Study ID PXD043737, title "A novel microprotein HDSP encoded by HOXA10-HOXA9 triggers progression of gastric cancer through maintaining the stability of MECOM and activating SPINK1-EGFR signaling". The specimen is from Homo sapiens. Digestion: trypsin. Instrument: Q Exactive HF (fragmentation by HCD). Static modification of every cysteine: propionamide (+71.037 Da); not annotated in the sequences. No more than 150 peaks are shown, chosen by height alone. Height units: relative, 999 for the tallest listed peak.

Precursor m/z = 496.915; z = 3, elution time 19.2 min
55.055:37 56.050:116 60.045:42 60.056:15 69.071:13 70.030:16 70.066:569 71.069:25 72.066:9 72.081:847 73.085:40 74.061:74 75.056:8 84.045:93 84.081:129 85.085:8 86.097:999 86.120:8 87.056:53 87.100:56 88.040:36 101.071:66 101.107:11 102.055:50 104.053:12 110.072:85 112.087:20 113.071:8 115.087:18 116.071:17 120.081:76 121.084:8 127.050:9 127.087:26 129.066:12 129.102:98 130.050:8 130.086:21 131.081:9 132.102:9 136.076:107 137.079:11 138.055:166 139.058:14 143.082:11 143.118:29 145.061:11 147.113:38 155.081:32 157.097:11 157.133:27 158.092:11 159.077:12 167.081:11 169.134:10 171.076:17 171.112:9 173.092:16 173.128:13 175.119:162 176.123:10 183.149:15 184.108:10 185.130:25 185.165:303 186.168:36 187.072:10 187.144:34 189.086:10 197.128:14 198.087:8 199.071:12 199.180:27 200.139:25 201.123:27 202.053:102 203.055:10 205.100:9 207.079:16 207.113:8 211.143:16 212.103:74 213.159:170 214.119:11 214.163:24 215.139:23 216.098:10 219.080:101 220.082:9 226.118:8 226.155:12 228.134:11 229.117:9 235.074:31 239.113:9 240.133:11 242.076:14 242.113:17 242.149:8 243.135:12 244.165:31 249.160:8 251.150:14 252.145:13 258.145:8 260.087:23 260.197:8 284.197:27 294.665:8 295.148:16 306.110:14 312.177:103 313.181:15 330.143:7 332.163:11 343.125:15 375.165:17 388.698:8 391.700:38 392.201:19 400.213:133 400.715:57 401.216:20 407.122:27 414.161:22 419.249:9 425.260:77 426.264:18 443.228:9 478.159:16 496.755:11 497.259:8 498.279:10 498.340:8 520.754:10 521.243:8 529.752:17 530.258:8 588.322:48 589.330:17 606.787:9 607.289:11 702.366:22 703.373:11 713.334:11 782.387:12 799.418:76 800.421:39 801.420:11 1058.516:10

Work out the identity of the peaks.
60.045 [S immonium] | 70.066 [P immonium] | 71.069 [P immonium isotope] | 72.081 [V immonium] | 73.085 [V immonium isotope] | 86.097 [L/I immonium] | 87.056 [N immonium] | 87.100 [L/I immonium isotope] | 88.040 [D immonium] | 104.053 [M immonium] | 110.072 [H immonium] | 112.087 [R-17 immonium] | 127.050 [int SG-18] | 136.076 [Y immonium] | 137.079 [Y immonium isotope] | 145.061 [int SG] | 157.133 [int LA-28] | 158.092 [y1-17] | 175.119 [y1] | 176.123 [y1 isotope] | 184.108 [int PN-28] | 185.130 [int LA] | 185.165 [a2] | 186.168 [a2 isotope] | 207.079 [int M(+15.99)S-28] | 212.103 [int PN] | 213.159 [b2] | 214.163 [b2 isotope] | 219.080 [int AM(+15.99)] | 220.082 [int AM(+15.99) isotope] | 235.074 [int M(+15.99)S] | 242.076 [int SGD-18] | 251.150 [int LH] | 260.087 [int SGD] | 284.197 [b3] | 294.665 [y4^2+] | 295.148 [y2-17] | 306.110 [int AM(+15.99)S] | 312.177 [y2] | 313.181 [y2 isotope] | 332.163 [int LAM(+15.99)] | 375.165 [int PNY] | 391.700 [y6-17^2+] | 392.201 [y6-17^2+ isotope] | 400.213 [y6^2+] | 400.715 [y6^2+ isotope] | 401.216 [y6^2+ 2nd isotope] | 407.122 [int M(+15.99)SGD] | 425.260 [y3] | 426.264 [y3 isotope] | 521.243 [y9-17^2+] | 529.752 [y9^2+] | 530.258 [y9^2+ isotope] | 588.322 [y4] | 589.330 [y4 isotope] | 702.366 [y5] | 703.373 [y5 isotope] | 782.387 [y6-17] | 799.418 [y6] | 800.421 [y6 isotope] | 801.420 [y6 2nd isotope]

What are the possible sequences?
VLAM(+15.99)SGDPNYLHR, 0.99

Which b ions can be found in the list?
b2 and b3.

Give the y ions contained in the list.
y1, y2, y3, y4, y5, y6 and y9.